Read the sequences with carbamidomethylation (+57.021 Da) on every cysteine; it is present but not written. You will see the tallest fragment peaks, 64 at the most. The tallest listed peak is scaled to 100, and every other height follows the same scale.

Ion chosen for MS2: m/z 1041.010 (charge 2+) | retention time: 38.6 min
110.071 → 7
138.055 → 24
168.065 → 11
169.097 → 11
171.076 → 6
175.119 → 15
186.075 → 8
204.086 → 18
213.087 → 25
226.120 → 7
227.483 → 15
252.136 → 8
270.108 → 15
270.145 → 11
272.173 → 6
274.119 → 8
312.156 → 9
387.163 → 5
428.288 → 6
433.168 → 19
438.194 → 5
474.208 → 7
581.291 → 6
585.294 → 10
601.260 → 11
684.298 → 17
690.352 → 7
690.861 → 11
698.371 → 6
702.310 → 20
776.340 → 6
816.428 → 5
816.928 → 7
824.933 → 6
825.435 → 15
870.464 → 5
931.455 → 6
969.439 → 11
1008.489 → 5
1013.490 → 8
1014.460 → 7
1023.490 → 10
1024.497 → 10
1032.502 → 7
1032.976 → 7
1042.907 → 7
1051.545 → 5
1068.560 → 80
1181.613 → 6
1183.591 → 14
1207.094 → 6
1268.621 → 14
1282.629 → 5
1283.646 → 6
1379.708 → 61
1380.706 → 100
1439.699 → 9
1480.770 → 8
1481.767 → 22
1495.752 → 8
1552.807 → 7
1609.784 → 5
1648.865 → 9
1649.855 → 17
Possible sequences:
1. YGPDPATPVDPTTAIHLCR (confident, 99%)
Mods: only the fixed ones
Elemental formula: C91H141N25O29S
Calculated monoisotopic mass: 2080.0048 Da
Intensity explained: 58%
Backbone bonds with an ion: 9 of 18
Organism: Bos taurus
Neutral mass: 2080.005 Da
Residues the ladder does not order: Y1-D4, P5-A6, P8-V9, P11-T12, T13-A14, H16-C18
Annotated peaks:
175.119,y1
585.294,y4
698.371,y5
870.464,y7
1068.560,y9
1183.591,y10
1379.708,y12
690.352,y12^2
1480.770,y13
1648.865,y15
824.933,y15^2
433.168,b4
601.260,b6
702.310,b7
1051.545,y9-NH3
816.428,y15-NH3^2
684.298,b7-H2O
1032.502,p-NH3^2
252.136,internal-PAT-H2O
270.108,internal-GPD
270.145,internal-PAT
312.156,internal-PVD
581.291,internal-PATPVD
110.071,imm(H)
816.928,y15-NH3^2 isotope
1380.706,y12 isotope
1649.855,y15 isotope

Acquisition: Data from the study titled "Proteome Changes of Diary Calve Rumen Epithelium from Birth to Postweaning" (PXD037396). Organism(s): Bos taurus. Sample conditions: strain: Holstein; material: rumen epithelium. The proteins had been digested by trypsin. Spectra were acquired by HCD fragmentation; the instrument was Q Exactive HF.